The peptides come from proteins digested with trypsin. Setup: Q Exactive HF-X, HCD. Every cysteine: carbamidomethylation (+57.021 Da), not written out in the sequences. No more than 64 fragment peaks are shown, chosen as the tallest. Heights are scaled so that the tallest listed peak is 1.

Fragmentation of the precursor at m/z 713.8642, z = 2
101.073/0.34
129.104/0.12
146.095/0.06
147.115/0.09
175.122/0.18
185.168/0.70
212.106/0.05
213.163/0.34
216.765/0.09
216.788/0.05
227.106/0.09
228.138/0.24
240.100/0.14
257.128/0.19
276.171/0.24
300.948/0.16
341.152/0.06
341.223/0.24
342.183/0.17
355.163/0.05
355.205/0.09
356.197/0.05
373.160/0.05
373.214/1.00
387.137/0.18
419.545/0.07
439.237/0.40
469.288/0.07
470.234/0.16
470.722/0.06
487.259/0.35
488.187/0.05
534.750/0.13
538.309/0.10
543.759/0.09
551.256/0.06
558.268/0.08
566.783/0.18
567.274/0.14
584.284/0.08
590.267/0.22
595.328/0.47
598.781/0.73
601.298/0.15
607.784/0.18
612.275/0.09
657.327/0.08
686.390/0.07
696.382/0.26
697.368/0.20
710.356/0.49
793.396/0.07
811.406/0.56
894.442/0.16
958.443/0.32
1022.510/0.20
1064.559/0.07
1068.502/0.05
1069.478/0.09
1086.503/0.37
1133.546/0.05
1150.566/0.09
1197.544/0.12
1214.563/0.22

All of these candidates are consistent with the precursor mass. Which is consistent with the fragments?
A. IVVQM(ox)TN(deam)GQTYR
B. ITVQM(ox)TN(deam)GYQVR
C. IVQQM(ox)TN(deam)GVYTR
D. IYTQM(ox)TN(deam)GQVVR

Option C, IVQQM(ox)TN(deam)GVYTR.

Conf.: 99%
Marked peaks: 175.122 = y1, 276.171 = y2, 439.237 = y3, 538.309 = y4, 595.328 = y5, 710.356 = y6, 811.406 = y7, 958.443 = y8, 1086.503 = y9, 543.759 = y9(2+), 1214.563 = y10, 607.784 = y10(2+), 657.327 = y11(2+), 213.163 = b2, 341.223 = b3, 469.288 = b4, 793.396 = y7-H2O, 894.442 = y8-CH4SO, 470.722 = y8-H2O(2+), 1022.510 = y9-CH4SO, 1068.502 = y9-H2O, 1069.478 = y9-NH3, 534.750 = y9-H2O(2+), 1150.566 = y10-CH4SO, 1197.544 = y10-NH3, 598.781 = y10-H2O(2+), 1133.546 = b10-H2O, 185.168 = a2, 228.138 = int VQ, 257.128 = int QQ, 356.197 = int VQQ, 101.073 = immonium Q